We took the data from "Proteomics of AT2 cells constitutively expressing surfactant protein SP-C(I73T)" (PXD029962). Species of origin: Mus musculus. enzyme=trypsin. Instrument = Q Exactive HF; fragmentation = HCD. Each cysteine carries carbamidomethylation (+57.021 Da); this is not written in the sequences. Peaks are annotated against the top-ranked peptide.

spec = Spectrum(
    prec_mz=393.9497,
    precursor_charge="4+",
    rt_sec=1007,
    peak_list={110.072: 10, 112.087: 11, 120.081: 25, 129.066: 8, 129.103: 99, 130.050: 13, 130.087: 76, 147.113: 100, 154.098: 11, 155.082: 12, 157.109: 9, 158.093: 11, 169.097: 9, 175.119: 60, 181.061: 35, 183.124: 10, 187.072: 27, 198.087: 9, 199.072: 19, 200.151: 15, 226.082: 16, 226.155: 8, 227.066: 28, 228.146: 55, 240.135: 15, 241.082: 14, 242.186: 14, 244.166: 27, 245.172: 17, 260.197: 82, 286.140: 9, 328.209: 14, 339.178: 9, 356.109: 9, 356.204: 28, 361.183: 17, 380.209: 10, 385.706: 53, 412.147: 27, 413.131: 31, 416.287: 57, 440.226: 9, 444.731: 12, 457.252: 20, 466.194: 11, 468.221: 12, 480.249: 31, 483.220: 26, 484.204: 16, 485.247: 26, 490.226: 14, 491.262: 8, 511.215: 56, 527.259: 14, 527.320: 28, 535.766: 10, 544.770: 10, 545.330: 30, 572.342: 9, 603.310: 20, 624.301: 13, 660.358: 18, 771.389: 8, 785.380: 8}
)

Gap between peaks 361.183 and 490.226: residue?
Between the peaks lies a gap of 129.043, matching glutamate (E), for which the residue mass is 129.043.

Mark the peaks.
175.119 -> y1; 361.183 -> y3; 490.226 -> y4; 603.310 -> y5; 380.209 -> y6++; 444.731 -> y7++; 480.249 -> y8++; 544.770 -> y9++; 228.146 -> b2; 356.204 -> b3; 485.247 -> b4; 157.109 -> y1-H2O; 158.093 -> y1-NH3; 535.766 -> y9-H2O++; 339.178 -> b3-NH3; 468.221 -> b4-NH3; 200.151 -> a2; 328.209 -> a3; 457.252 -> a4; 112.087 -> Imm-R-NH3

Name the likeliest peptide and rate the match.
RAQEEAERLEADR
Match probability: 99%

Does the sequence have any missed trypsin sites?
It contains 2, located after R1 and R8.

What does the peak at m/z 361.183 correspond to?
Peak m/z 361.183 -> y3: the last 3 residues (ADR), charge 1+.

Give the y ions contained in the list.
y1, y3, y4, y5, y6, y7, y8 and y9.